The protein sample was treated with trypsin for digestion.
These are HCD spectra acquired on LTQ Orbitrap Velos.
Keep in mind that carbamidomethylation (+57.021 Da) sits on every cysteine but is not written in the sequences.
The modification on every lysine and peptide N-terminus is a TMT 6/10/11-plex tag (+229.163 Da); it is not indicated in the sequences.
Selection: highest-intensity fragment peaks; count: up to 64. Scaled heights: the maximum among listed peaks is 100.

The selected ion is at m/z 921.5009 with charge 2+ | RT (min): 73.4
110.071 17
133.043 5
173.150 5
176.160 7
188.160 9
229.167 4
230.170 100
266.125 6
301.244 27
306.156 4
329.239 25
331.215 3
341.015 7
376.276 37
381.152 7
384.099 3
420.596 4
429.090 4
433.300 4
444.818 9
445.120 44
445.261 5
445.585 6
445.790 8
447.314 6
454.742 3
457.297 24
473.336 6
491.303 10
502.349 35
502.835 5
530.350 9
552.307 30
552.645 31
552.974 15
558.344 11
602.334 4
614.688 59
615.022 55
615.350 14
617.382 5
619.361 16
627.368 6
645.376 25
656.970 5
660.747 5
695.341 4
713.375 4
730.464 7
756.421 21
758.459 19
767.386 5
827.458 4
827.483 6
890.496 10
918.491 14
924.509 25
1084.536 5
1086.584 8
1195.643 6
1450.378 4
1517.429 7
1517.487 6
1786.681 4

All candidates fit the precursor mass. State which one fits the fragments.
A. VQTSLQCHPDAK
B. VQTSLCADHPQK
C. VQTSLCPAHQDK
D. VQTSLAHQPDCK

Selected: C, VQTSLCPAHQDK.

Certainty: 0.99
Peak identities:
| m/z | ion |
|---|---|
| 376.276 | y1 |
| 491.303 | y2 |
| 619.361 | y3 |
| 756.421 | y4 |
| 827.458 | y5 |
| 924.509 | y6 |
| 1084.536 | y7 |
| 329.239 | b1 |
| 457.297 | b2 |
| 558.344 | b3 |
| 645.376 | b4 |
| 758.459 | b5 |
| 918.491 | b6 |
| 1086.584 | b8 |
| 602.334 | y3-NH3 |
| 627.368 | b4-H2O |
| 301.244 | a1 |
| 530.350 | a3 |
| 617.382 | a4 |
| 730.464 | a5 |
| 890.496 | a6 |
| 306.156 | internal PAH |
| 381.152 | internal HQD |
| 110.071 | H immonium |
| 133.043 | C(cam) immonium |
| 230.170 | whole tag |